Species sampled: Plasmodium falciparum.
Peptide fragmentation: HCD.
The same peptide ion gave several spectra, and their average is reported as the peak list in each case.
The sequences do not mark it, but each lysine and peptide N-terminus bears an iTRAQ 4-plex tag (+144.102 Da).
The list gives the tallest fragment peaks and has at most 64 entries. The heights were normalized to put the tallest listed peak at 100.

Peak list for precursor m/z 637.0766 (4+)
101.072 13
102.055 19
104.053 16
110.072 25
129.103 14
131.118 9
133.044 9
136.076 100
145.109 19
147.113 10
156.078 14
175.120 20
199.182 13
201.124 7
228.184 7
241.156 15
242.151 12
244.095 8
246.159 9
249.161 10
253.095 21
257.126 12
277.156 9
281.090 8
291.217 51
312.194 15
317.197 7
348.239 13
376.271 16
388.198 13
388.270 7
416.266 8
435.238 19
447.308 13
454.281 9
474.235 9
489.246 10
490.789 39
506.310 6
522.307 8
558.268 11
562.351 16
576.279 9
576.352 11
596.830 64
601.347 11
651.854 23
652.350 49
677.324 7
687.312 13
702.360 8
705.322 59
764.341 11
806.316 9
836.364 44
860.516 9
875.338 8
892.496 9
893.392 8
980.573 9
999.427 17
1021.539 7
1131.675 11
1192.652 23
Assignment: GGETSEMYLIQPDSSVKPYR
Estimated confidence: 99%
Alternative assignments: -
Formula: C106[13C]6H177N27[15N]2O36S | Calculated mass: 2544.2774 Da
What each peak is: immonium Q at 101.072, immonium E at 102.055, immonium M at 104.053, immonium Y at 136.076, whole tag at 145.109, y1 at 175.120, internal IQ at 242.151, internal YL-CO at 249.161, internal YL at 277.156, b3 at 388.198, y3 at 435.238, b4 at 489.246, y7²⁺ at 490.789, b5-H2O at 558.268, b5 at 576.279, y9²⁺ at 596.830, y10-H2O²⁺ at 651.854, y10-NH3²⁺ at 652.350, a6 at 677.324, b6-H2O at 687.312, b6 at 705.322, b7 at 836.364, y7 at 980.573, b8 at 999.427, y9 at 1192.652